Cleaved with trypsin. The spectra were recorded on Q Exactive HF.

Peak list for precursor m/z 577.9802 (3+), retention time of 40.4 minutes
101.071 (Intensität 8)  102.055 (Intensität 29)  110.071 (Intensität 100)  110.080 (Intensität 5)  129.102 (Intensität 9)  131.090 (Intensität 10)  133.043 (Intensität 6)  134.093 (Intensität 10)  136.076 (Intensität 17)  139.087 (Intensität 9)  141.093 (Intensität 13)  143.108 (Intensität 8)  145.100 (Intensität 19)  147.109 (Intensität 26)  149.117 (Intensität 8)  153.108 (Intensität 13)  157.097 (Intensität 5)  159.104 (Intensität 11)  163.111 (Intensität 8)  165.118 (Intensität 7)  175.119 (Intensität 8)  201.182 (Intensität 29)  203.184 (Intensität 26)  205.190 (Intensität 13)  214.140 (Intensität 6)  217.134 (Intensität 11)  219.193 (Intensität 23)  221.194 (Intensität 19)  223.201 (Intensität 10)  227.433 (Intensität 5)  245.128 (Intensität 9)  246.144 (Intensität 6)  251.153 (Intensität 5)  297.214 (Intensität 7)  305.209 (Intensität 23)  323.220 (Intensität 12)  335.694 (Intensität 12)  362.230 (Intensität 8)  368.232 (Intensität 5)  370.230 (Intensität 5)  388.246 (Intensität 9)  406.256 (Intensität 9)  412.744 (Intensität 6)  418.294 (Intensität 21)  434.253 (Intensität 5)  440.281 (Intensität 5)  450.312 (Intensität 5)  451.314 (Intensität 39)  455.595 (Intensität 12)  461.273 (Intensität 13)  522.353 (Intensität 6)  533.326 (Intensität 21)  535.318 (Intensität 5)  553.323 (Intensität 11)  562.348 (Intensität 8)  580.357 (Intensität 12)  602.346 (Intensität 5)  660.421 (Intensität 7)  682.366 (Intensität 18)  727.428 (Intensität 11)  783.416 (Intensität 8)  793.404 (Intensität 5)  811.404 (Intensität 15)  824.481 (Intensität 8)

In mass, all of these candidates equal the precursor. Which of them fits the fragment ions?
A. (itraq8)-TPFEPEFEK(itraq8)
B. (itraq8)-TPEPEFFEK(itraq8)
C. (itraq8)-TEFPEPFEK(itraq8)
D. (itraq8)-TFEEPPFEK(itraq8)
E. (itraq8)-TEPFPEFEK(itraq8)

Answer D: (itraq8)-TFEEPPFEK(itraq8). b and y ion matches: 4 for A, 4 for B, 7 for C, 10 for D and 4 for E.

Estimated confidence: secure, 99%
Assigned peaks: 102.055 [immonium E] | 305.209 [intact tag] | 406.256 [b(1)] | 412.744 [y(4)++] | 451.314 [y(1)] | 461.273 [y(5)++] | 535.318 [b(2)-H2O] | 553.323 [b(2)] | 562.348 [y(2)-H2O] | 580.357 [y(2)] | 682.366 [b(3)] | 727.428 [y(3)] | 783.416 [a(4)] | 793.404 [b(4)-H2O] | 811.404 [b(4)] | 824.481 [y(4)]